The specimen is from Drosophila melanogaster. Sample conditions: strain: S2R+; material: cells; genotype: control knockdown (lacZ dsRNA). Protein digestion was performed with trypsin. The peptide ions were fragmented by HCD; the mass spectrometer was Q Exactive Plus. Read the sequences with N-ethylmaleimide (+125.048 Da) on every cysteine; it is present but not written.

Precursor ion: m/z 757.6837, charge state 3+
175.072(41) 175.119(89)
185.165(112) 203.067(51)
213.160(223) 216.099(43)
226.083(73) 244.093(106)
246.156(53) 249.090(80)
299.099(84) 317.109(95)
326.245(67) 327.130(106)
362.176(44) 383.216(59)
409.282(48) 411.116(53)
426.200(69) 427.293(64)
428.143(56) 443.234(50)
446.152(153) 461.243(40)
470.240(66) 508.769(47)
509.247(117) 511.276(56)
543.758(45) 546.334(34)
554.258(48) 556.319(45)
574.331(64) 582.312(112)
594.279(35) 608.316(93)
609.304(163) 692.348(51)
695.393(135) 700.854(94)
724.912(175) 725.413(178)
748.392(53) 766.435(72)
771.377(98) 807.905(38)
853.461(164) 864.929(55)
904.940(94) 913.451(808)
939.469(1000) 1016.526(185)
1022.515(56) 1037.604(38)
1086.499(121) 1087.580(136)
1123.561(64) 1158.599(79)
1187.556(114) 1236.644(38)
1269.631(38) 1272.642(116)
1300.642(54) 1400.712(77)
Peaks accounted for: 175.119 is y1+ | 246.156 is y2+ | 383.216 is y3+ | 511.276 is y4+ | 582.312 is y5+ | 695.393 is y6+ | 766.435 is y7+ | 853.461 is y8+ | 1016.526 is y9+ | 508.769 is y9++ | 1087.580 is y10+ | 1158.599 is y11+ | 1272.642 is y12+ | 1400.712 is y13+ | 700.854 is y13++ | 807.905 is y15++ | 864.929 is y16++ | 913.451 is y17++ | 203.067 is b2+ | 317.109 is b3+ | 446.152 is b4+ | 692.348 is y13-NH3++ | 904.940 is y17-NH3++ | 299.099 is b3-H2O+ | 428.143 is b4-H2O+ | 175.072 is a2+ | 216.099 is internal-NE-CO | 226.083 is internal-NE-H2O | 244.093 is internal-NE | 327.130 is internal-PND | 426.200 is internal-PNDV | 554.258 is internal-PNDVQ
Putative peptide: DSNEPNDVQNAAYSALAQHAR
Probability: 99%
Other possibilities: none in contention
Formula: C93H143N31O36
Calculated mass: 2270.0312 Da
Precursor mass error: -0.8 ppm
Explained intensity: 50%
Bond coverage: 18 of 20
Source protein: Proteasome-associated protein ECM29 homolog (CG8858, Q9V677)
Residues: 371-391
Species: Drosophila melanogaster
Observed mass: 2270.029 Da